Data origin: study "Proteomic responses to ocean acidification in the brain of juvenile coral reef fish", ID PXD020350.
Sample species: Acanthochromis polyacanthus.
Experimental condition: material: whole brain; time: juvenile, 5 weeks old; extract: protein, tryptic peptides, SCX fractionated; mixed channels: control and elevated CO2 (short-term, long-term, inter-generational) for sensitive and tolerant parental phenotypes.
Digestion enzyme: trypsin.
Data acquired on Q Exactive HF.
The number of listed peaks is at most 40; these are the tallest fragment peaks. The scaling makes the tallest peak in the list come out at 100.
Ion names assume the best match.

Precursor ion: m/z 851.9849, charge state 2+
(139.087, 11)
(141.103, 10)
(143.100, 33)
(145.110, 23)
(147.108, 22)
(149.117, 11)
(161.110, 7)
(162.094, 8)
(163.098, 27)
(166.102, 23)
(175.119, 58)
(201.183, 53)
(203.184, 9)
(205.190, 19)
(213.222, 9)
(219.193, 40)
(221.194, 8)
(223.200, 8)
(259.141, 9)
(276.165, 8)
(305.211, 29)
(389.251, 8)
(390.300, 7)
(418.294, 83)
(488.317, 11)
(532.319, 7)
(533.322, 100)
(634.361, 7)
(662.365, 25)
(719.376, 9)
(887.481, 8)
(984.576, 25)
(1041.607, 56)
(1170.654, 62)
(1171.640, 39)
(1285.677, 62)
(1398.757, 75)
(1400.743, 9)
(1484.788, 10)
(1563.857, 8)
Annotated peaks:
y1: 175.119
y2-NH3: 259.141
y2: 276.165
cleaved tag: 305.211
y3: 389.251
a1: 390.300
b1: 418.294
y4: 488.317
b2: 533.322
a3: 634.361
b3: 662.365
b4: 719.376
b6: 887.481
y9: 984.576
y10: 1041.607
y11: 1170.654
y12: 1285.677
Best match: [+304.2054]-LDEGPATQVVLTR
Match probability: 0.99
PTMs: an iTRAQ 8-plex tag on the N-terminus
Calculated mass: 1701.9568 Da
Error: -0.9 ppm
Bond coverage: 9 of 12
Protein match: Pyruvate dehydrogenase E1 component subunit alpha (A0A3Q1G3Y7)
Location: 46-58
Observed mass: 1701.955 Da
Residues whose order the peaks leave open: P5-A6, T7-V9